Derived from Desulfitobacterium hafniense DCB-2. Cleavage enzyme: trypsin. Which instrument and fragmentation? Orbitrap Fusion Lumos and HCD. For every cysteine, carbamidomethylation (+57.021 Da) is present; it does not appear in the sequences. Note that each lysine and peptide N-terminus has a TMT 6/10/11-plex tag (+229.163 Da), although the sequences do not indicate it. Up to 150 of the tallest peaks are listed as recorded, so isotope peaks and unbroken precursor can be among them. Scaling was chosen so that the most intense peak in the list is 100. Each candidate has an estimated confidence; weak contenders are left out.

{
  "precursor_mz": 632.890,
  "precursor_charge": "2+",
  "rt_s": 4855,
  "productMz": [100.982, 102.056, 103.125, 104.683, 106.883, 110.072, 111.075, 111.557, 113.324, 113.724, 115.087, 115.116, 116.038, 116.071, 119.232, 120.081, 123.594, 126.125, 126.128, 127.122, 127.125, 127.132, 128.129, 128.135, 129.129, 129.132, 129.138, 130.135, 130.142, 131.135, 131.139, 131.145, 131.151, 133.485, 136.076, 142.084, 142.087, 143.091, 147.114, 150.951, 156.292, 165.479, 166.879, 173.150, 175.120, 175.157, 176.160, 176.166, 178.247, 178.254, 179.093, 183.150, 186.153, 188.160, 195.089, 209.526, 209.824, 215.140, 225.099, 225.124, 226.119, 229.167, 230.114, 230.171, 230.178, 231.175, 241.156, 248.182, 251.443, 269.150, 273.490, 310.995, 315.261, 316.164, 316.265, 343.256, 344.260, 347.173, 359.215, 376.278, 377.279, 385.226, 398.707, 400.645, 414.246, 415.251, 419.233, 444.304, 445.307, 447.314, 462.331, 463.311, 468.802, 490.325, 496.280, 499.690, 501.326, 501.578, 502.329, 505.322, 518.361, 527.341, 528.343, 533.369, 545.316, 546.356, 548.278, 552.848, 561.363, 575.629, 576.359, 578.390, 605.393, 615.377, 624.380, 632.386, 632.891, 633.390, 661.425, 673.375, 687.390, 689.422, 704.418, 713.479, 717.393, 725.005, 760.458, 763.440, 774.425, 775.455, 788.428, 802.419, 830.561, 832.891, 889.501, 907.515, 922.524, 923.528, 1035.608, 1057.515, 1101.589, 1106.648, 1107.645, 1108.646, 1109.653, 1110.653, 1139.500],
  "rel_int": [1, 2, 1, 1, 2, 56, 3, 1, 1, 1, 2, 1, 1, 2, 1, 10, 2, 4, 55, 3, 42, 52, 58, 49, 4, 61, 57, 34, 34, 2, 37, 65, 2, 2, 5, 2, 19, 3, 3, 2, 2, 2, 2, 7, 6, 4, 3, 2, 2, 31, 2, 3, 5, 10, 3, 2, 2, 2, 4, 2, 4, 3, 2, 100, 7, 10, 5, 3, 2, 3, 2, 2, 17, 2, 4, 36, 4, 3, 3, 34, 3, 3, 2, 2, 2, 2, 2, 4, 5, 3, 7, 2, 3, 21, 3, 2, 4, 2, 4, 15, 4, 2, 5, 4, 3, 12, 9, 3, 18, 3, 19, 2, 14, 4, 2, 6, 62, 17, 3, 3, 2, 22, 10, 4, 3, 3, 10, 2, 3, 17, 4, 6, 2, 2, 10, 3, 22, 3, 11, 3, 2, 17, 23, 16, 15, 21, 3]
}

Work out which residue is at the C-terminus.
Lysine (K).

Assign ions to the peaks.
376.278 -> y1 | 505.322 -> y2 | 576.359 -> y3 | 704.418 -> y4 | 775.455 -> y5 | 922.524 -> y6 | 343.256 -> b1 | 490.325 -> b2 | 561.363 -> b3 | 689.422 -> b4 | 760.458 -> b5 | 889.501 -> b6 | 687.390 -> y4-NH3 | 315.261 -> a1 | 462.331 -> a2 | 533.369 -> a3 | 661.425 -> a4 | 624.380 -> precursor-NH3²⁺ | 632.891 -> precursor²⁺ | 347.173 -> int(FAQ) | 102.056 -> immonium E | 120.081 -> immonium F | 230.171 -> cleaved tag | 126.125 -> reporter | 126.128 -> reporter | 127.122 -> reporter | 127.125 -> reporter | 127.132 -> reporter | 128.129 -> reporter | 128.135 -> reporter | 129.129 -> reporter | 129.132 -> reporter | 129.138 -> reporter | 130.135 -> reporter | 130.142 -> reporter | 131.135 -> reporter | 131.139 -> reporter | 131.145 -> reporter | 131.151 -> reporter | 231.175 -> cleaved tag isotope | 316.265 -> a1 isotope | 344.260 -> b1 isotope | 377.279 -> y1 isotope | 633.390 -> precursor²⁺ isotope | 923.528 -> y6 isotope

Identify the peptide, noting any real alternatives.
LFAQAEK (very strong)